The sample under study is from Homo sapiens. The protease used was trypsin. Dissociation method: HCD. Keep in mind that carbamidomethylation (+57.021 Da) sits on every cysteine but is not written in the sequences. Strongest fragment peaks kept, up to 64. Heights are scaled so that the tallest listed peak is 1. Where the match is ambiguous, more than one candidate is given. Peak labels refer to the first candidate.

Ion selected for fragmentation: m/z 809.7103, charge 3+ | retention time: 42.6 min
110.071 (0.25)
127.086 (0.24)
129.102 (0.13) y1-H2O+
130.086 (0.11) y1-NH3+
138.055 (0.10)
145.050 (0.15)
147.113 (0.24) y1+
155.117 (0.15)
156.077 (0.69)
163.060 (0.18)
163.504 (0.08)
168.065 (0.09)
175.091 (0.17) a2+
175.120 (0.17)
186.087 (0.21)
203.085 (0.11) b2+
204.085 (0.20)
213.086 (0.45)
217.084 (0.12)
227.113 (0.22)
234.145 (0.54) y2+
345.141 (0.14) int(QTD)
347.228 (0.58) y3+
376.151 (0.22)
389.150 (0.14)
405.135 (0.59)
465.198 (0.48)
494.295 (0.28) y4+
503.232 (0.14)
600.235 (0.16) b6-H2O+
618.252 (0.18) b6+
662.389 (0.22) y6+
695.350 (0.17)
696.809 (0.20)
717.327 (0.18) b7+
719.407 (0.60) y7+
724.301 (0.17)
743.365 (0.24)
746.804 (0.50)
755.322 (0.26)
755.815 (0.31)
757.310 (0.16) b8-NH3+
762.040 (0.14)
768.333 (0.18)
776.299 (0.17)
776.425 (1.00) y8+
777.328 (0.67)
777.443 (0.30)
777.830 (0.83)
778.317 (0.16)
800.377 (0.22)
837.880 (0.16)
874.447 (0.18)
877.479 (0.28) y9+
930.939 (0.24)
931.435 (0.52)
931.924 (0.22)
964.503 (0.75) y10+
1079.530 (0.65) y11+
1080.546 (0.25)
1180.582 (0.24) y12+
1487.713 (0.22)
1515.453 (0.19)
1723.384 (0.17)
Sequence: AMQGTEVGQTDQTDSTGGPAFLSK with an M+1 precursor
Est. probability: 90%
Chemical formula: C100H160N28O40S; Calculated mass: 2425.1067 Da; Bond coverage: 14 of 23; Protein's organism: Homo sapiens; Neutral mass: 2426.109 Da (M+1 peak); Residues the ladder does not order: A1-M2, Q3-E6, G8-Q12, P19-A20